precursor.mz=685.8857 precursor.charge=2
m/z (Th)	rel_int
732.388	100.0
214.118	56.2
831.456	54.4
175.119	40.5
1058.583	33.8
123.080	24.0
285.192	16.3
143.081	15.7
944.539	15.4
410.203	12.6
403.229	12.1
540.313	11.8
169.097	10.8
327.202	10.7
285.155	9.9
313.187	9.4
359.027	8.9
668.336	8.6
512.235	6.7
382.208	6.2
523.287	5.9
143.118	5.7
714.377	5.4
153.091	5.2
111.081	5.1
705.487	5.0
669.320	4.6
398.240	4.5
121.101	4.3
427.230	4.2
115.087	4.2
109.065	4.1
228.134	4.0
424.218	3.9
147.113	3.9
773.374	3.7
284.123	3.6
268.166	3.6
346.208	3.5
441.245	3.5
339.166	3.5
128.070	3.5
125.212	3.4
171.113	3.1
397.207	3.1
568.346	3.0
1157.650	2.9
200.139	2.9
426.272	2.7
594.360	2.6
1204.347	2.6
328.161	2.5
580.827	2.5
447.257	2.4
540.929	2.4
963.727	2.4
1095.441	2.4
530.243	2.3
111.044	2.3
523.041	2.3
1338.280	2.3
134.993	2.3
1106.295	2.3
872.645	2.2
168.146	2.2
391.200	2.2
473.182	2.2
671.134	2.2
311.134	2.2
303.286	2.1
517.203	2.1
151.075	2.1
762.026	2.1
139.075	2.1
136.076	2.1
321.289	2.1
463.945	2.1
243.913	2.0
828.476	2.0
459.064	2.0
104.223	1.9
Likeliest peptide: AAAVNIVPTSTGAAK, almost certain, 99%
PTMs: none
Molecular formula: C59H103N17O20
Calculated mass: 1369.7565 Da
Explained intensity: 62%
Protein: Glyceraldehyde-3-phosphate dehydrogenase 2 (gap2, P80505)
Location: 202-216
Precursor neutral mass: 1369.757 Da
Residues the ladder does not order: P8-S10, G12-A14
Ion assignments: y1 147.113, y4 346.208, y5 447.257, y8 732.388, y9 831.456, y10 944.539, y11 1058.583, y12 1157.650, b2 143.081, b3 214.118, b4 313.187, b5 427.230, b6 540.313, y2-H2O 200.139, y8-H2O 714.377, b5-NH3 410.203, b6-NH3 523.287, a2 115.087, a4 285.192, internal AV-CO 143.118, internal AV 171.113, internal NI 228.134, internal AVN 285.155, internal VNI 327.202, internal AVNI 398.240, internal VNIV 426.272

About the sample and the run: The material is from Synechocystis sp. PCC 6803. The sample: strain: PCC 6803 wild type; material: cells; genotype: wild type carrying rhamnose-inducible FLAG-tagged protein plasmid; medium: CD medium, high-density cultivation; time: 24 h after rhamnose induction; extract: anti-FLAG co-immunoprecipitation eluate. For digestion, trypsin was used. Instrument for these spectra: Q Exactive HF. Processing: isotope clusters collapsed and converted to charge 1; other peaks left as measured.